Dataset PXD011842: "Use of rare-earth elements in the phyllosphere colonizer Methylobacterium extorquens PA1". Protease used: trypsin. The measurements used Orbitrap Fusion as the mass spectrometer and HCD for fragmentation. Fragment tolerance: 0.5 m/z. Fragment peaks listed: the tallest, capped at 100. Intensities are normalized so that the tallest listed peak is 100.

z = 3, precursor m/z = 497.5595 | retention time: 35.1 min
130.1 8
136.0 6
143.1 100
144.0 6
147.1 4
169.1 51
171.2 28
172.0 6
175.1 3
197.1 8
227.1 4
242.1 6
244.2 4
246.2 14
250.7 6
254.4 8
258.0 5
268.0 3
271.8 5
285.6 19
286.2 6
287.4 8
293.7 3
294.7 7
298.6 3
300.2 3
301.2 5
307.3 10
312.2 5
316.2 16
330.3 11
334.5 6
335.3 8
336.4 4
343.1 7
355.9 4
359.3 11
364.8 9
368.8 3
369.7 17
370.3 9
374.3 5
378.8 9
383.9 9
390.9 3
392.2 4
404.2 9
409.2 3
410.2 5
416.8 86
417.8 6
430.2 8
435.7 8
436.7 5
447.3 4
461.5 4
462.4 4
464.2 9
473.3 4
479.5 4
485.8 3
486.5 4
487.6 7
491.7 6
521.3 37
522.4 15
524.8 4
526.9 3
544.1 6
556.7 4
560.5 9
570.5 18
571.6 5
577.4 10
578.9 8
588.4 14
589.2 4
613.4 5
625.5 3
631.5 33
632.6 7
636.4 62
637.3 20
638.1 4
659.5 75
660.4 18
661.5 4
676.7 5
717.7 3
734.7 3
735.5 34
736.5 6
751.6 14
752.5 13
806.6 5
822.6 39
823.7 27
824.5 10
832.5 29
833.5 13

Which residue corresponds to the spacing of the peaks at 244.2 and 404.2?
The peaks are 160.0 apart, matching cysteine (C) with carbamidomethylation with residue mass 160.0.

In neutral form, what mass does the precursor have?
1489.657 Da, found by subtracting 1.00728 from the m/z and multiplying the difference by 3.

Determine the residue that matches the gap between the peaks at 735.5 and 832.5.
Observed 97.0, residue mass 97.1, matched to proline (P).

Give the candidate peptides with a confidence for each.
SRC(cam)PSAPVDWC(cam)R
Assignment confidence: confident, 99%

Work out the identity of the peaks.
ion	m/z
b_2	244.2
b_6++	330.3
y_2	335.3
b_7++	378.8
b_3	404.2
y_6++	416.8
y_3	521.3
y_3 13C	522.4
b_5	588.4
y_4	636.4
y_4 13C	637.3
y_5	735.5
y_5 13C	736.5
y_6	832.5
y_6 13C	833.5

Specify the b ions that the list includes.
b2, b3, b5, b6 and b7.